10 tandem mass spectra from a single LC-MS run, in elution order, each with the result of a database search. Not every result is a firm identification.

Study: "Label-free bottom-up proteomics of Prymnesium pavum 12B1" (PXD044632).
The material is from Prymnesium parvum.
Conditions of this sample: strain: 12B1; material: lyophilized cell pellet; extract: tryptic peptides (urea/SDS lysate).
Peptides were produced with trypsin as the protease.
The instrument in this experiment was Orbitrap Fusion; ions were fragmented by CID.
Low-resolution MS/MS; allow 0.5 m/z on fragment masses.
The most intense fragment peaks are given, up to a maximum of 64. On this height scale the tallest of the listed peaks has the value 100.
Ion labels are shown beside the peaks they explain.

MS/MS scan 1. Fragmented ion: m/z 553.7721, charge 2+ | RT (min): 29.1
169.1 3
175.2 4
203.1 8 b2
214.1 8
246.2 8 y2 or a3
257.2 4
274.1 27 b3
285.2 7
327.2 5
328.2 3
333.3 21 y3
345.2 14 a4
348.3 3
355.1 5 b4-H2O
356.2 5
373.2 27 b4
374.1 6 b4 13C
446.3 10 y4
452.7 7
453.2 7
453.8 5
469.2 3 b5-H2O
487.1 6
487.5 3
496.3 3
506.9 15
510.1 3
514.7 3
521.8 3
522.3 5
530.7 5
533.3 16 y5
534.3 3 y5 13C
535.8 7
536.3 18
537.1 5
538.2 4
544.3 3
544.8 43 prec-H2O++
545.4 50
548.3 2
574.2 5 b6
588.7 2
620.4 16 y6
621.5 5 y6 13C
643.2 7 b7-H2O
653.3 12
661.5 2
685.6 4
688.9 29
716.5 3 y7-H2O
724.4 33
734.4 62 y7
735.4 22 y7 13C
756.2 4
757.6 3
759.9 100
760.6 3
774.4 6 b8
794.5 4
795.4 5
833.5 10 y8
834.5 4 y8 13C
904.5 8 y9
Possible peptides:
  SDAVNSSLSAR - firm
Modifications: none | Calculated mass: 1105.5364 Da | Share of listed intensity explained: 46% | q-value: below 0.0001 | Neutral mass: 1105.530 Da | Residues whose order the peaks leave open: S1-D2, S9-R11

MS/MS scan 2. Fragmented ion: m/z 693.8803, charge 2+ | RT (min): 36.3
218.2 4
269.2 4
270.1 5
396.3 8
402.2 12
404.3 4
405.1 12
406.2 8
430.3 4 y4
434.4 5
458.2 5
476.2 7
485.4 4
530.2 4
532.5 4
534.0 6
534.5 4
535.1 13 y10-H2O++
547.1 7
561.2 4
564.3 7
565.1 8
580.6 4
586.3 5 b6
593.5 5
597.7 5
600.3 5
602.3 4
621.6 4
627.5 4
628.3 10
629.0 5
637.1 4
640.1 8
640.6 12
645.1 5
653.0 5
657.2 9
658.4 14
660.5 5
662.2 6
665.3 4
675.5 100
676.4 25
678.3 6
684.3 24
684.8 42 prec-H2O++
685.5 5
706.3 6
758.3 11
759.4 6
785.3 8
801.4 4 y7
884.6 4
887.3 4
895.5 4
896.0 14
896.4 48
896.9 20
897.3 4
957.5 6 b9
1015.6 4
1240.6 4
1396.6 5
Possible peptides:
  KDGSVVQQDALVK - tentative
  QLC[Carbamidomethyl]ARVGAQRAR at M+1 - speculative
More than one peptide fits the precursor and some of the fragments.
Neutral mass: 1385.746 Da

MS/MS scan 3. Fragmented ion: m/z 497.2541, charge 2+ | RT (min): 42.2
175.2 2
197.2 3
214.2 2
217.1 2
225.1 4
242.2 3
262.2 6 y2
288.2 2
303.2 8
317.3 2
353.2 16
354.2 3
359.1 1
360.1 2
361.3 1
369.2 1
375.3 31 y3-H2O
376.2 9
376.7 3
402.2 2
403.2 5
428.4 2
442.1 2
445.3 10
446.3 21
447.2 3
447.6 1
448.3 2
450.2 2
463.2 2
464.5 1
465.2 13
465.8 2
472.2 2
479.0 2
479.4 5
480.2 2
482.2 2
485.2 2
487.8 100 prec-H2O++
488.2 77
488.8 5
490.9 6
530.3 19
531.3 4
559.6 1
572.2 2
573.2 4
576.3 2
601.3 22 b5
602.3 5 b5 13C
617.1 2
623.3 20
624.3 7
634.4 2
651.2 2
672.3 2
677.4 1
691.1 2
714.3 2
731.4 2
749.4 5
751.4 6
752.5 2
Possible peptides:
  YVPQLMDK - good
Modifications: none | Calculated mass: 992.5001 Da | Share of listed intensity explained: 34% | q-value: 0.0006 | Neutral mass: 992.494 Da | Residues whose order the peaks leave open: Y1-L5, D7-K8

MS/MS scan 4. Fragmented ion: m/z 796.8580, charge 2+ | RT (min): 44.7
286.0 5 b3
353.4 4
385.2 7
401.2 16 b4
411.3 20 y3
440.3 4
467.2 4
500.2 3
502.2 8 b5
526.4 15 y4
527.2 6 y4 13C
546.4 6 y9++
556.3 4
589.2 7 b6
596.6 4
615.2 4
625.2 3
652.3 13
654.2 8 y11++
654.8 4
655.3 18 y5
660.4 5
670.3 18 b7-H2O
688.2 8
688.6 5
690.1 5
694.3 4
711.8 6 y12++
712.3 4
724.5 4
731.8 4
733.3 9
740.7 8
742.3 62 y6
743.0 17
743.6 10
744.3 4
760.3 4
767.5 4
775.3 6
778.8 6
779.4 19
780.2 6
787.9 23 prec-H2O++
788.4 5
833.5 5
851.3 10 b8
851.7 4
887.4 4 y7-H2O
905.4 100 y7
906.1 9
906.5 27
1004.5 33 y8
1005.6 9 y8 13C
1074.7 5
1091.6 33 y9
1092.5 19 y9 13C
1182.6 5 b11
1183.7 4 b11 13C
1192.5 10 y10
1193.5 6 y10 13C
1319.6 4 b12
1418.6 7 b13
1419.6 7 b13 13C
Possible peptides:
  LGDDTSVYSEDHVR - firm
Modifications: none | Calculated mass: 1591.7114 Da | Share of listed intensity explained: 66% | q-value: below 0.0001 | Neutral mass: 1591.701 Da | Residues whose order the peaks leave open: L1-G2

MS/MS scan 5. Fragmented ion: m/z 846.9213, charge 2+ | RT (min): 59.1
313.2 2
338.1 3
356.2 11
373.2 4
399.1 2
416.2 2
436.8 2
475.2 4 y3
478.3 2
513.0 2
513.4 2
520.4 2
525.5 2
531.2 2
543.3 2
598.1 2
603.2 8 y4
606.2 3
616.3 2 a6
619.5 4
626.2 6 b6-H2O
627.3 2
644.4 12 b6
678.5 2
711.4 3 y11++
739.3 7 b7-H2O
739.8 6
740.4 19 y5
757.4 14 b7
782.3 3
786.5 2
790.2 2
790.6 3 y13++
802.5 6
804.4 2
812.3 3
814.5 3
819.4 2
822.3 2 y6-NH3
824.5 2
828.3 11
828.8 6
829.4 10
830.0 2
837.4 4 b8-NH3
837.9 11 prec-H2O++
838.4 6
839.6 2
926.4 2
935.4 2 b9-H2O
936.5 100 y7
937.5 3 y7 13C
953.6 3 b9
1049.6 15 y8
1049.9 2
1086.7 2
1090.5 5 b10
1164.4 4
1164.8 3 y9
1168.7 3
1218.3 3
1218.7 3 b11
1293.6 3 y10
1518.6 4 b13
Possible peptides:
  ITGQEDIPVHQNWR - firm
Modifications: none | Calculated mass: 1691.8380 Da | Share of listed intensity explained: 63% | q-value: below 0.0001 | Neutral mass: 1691.828 Da | Residues whose order the peaks leave open: T2-G3, P8-V9, N12-W13

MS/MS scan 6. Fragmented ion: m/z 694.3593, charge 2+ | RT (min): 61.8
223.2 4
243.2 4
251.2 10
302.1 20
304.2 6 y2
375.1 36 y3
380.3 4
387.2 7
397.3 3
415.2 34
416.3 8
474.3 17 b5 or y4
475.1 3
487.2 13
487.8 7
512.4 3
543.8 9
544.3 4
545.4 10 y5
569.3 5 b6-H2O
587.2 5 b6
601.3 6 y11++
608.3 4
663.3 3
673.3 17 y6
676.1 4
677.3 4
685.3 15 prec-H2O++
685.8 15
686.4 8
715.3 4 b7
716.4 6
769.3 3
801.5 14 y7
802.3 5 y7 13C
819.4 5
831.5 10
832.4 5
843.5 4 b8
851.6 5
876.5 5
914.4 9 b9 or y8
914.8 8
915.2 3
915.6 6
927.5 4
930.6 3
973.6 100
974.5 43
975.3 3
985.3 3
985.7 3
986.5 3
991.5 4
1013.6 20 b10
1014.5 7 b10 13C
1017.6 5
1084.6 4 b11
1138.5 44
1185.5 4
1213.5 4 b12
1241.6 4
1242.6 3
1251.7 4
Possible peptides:
  VSSEALQQAVAER - firm
Modifications: none | Calculated mass: 1386.7103 Da | Share of listed intensity explained: 29% | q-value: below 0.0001 | Neutral mass: 1386.704 Da | Residues whose order the peaks leave open: V1-S2, S3-L6, A9-V10

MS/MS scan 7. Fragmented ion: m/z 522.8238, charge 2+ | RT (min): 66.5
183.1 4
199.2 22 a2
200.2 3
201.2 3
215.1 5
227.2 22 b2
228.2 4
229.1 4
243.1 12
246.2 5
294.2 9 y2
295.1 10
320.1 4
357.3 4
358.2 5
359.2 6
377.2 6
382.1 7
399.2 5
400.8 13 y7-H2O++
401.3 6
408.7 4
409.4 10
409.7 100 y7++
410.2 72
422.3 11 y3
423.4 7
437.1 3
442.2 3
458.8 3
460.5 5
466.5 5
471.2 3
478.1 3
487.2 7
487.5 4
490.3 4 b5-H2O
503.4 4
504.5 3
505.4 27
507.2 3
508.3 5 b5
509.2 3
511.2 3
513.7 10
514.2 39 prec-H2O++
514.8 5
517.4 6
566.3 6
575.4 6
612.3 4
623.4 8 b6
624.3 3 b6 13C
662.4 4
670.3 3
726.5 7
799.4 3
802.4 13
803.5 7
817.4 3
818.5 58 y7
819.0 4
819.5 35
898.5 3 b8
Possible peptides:
  LLPLADKFK - firm
Modifications: none | Calculated mass: 1043.6379 Da | Share of listed intensity explained: 44% | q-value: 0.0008 | Neutral mass: 1043.633 Da | Residues whose order the peaks leave open: P3-A5

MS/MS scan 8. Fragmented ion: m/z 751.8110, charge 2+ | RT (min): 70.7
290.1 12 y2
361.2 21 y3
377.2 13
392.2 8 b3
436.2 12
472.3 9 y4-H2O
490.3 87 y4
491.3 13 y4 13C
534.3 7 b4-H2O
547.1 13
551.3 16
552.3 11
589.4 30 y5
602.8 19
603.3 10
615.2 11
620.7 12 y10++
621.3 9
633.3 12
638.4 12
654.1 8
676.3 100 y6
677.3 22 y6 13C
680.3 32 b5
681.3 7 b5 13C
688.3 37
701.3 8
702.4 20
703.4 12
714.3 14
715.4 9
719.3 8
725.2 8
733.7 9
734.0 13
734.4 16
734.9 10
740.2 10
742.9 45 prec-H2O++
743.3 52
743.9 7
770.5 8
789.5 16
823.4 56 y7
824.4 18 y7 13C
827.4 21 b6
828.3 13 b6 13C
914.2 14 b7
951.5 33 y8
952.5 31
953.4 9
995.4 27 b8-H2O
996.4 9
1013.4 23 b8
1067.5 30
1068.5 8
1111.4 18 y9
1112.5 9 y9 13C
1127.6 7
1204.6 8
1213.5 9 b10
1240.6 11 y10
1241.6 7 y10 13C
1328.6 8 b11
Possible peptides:
  FDEC[Carbamidomethyl]QFSVEADR - firm
Modifications: carbamidomethylation on C4 | Calculated mass: 1501.6144 Da | Share of listed intensity explained: 57% | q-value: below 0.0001 | Neutral mass: 1501.607 Da | Residues whose order the peaks leave open: F1-D2

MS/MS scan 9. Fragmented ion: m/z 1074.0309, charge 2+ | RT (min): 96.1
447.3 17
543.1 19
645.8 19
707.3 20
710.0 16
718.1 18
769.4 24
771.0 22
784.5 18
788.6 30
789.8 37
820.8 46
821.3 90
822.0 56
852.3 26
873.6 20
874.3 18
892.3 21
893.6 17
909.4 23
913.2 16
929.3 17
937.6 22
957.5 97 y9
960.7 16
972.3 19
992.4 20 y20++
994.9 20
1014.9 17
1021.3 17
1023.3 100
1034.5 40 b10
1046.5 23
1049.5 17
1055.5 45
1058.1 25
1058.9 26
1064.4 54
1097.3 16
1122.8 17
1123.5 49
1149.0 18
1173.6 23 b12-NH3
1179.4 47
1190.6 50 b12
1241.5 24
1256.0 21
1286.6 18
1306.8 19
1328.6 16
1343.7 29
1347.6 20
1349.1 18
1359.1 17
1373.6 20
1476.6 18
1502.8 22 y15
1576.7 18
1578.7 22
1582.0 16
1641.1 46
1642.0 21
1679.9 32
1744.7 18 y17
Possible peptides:
  YPAAELAGNFGVPAVTTDPEK - good
Modifications: none | Calculated mass: 2146.0582 Da | Share of listed intensity explained: 15% | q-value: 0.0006 | Neutral mass: 2146.047 Da | Residues whose order the peaks leave open: P2-A4, E5-L6, A7-F10, G11-V12, P13-K21

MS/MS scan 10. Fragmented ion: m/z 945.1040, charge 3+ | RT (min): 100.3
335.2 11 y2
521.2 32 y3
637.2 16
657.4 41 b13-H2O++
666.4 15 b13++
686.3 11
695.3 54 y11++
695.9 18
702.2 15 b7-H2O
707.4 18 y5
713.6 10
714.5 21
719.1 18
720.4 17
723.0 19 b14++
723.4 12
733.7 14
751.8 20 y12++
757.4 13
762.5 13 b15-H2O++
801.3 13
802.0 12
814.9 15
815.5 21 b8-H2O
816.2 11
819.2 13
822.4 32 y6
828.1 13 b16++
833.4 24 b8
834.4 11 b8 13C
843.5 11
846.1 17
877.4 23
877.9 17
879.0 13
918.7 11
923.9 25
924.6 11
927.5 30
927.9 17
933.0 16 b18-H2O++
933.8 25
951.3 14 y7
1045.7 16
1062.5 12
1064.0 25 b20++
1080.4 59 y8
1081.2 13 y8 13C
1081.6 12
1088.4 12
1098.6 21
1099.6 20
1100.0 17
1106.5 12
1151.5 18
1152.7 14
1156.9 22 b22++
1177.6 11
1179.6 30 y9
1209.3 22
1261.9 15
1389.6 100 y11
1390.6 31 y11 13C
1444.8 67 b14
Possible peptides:
  EGAPLHDIPNGTELPLVEEDGEWC[Carbamidomethyl]R - firm
Modifications: carbamidomethylation on C24 | Calculated mass: 2832.3025 Da | Share of listed intensity explained: 54% | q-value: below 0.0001 | Neutral mass: 2832.290 Da | Residues whose order the peaks leave open: E1-I8, P9-E13, P15-L16, G21-E22, C24-R25